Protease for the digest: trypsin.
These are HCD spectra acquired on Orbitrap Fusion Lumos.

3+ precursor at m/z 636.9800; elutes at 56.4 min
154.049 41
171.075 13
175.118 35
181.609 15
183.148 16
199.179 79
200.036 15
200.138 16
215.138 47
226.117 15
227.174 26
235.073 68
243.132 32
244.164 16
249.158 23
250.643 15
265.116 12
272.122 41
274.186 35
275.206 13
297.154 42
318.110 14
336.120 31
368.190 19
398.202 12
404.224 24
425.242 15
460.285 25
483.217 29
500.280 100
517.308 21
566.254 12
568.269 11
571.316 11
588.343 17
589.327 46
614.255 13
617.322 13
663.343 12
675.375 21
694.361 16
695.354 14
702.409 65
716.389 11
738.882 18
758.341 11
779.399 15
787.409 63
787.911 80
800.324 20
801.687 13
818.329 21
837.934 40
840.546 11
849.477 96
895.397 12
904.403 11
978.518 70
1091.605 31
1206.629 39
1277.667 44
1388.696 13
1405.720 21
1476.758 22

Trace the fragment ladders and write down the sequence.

At charge 3+, a precursor m/z of 636.9800 gives a neutral mass of 1907.918 Da.

y-ion ladder, read starting at the C-terminus, from H2O plus a proton (19.018):
y2 275.206: +256.188 = a mass that would fit K + K
y4 460.285: +185.079 = a gap that could be A + N, or G + Q
y5 589.327: +129.042 = E
y6 702.409: +113.082 = L/I
y7 849.477: +147.068 = F
y8 978.518: +129.041 = E
y9 1091.605: +113.087 = L/I
y10 1206.629: +115.024 = D
y11 1277.667: +71.038 = A
y12 1405.720: +128.053 = Q
y13 1476.758: +71.038 = A
Last y -> MH+ (whole peptide): 432.17 = a gap (residues unknown)

b series, read from the N-terminus, starting from a proton (1.007):
b2 235.073: +234.066 = a gap that could be M(+15.99) + S
b3 336.120: +101.047 = T
b? 818.329: +482.209 = a gap (residues unknown)

b 336.120 plus y 1476.758 differs from the neutral mass plus two protons by 97.05 = P

These singly charged ions give only part of the sequence: <gap 234.066>TPAQADLEFLE<gap 185.079><gap 256.188>. L = Leu or Ile.

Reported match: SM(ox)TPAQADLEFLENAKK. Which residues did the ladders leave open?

234.066: SM(ox), 234.067 by calculation
185.079: NA, 185.080 by calculation
256.188: KK, 256.190 by calculation
Peptide mass: 1907.930 Da (calculated).

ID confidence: 99%
Fragment annotation: y_7 849.477, y_14(2+)+i 787.911, y_8 978.518, b_2 235.073, y_6 702.409, y_14(2+) 787.409, int LE-CO 215.138, y_5 589.327, y_11 1277.667, int PAQ 297.154, b_3-CH4SO 272.122, y_15(2+) 837.934, y_10 1206.629, int LE 243.132, b_3 336.120, y_9 1091.605, int PAQAD 483.217, y_4 460.285, y_13 1476.758, b_8 818.329, y_12 1405.720, b_8-H2O 800.324, int PAQA 368.190, y_13(2+) 738.882, int AK 200.138, y_12-H2O(2+) 694.361, y_7(2+) 425.242, b_3-H2O 318.110, b_2-CH4SO 171.075, b_6-H2O 614.255, y_12-NH3 1388.696, y_2 275.206, int TPAQ 398.202, y_5-H2O 571.316, b_6-CH4SO 568.269